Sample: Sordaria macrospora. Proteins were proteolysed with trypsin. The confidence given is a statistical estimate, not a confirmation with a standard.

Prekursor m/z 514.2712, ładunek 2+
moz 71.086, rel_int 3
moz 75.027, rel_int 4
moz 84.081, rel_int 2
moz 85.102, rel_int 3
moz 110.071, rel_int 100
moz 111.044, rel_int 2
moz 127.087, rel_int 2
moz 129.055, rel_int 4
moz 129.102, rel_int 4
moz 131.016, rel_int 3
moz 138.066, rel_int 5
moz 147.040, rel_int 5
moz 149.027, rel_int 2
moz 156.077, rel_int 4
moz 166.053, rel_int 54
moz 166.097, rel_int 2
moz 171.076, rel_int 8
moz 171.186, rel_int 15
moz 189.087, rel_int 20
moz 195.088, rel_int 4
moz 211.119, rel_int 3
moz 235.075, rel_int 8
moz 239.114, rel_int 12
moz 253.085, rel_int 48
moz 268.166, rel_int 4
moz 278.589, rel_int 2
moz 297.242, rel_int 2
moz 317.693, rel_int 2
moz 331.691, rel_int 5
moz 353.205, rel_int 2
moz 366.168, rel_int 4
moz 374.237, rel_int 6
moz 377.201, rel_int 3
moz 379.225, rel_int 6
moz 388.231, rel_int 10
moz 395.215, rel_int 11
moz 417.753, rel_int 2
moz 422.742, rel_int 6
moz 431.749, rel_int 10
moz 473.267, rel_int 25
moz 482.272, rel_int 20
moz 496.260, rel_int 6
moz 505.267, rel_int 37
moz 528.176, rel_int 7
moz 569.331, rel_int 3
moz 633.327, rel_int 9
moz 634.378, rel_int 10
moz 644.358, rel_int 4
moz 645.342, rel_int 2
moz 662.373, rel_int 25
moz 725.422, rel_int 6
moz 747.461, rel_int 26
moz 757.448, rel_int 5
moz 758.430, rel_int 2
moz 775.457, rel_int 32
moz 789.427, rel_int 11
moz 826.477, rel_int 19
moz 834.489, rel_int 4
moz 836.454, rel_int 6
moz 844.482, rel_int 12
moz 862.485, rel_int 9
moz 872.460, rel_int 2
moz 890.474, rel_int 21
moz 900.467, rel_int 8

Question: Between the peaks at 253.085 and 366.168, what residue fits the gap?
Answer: They sit 113.083 apart, and that matches leucine or isoleucine (L/I) (residue mass 113.084).

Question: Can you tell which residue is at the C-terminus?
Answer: M = methionine.

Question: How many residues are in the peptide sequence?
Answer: Its length is 9 residues.

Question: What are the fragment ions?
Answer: y1+ +M[Oxidation] 166.053, y2+ +S 253.085, y3+ +L 366.168, y6+ +PGL 633.327, y7+ +R 789.427, y8+ +T 890.474, b2+ +HT 239.114, b3+ +R 395.215, b6+ +PGL 662.373, b6++ 331.691, b7+ +L 775.457, b7++ 388.231, b8+ +S 862.485, b8++ 431.749, y2-CH4SO+ 189.087, y2-H2O+ 235.075, y6-CH4SO+ 569.331, y8-CH4SO+ 826.477, y8-H2O+ 872.460, b3-H2O+ 377.201, b6-H2O+ 644.358, b6-NH3+ 645.342, b7-H2O+ 757.448, b7-NH3+ 758.430, b7-H2O++ 379.225, b8-H2O+ 844.482, b8-H2O++ 422.742, a2+ 211.119, a6+ 634.378, a7+ 747.461, a8+ 834.489, prec-CH4SO++ 482.272, prec-H2O++ 505.267, int PGL 268.166, imm H 110.071

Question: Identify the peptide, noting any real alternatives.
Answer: {"HTRPGLLSM[Oxidation]": "99%"}

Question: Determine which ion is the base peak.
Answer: m/z 110.071: imm H, the immonium ion of histidine.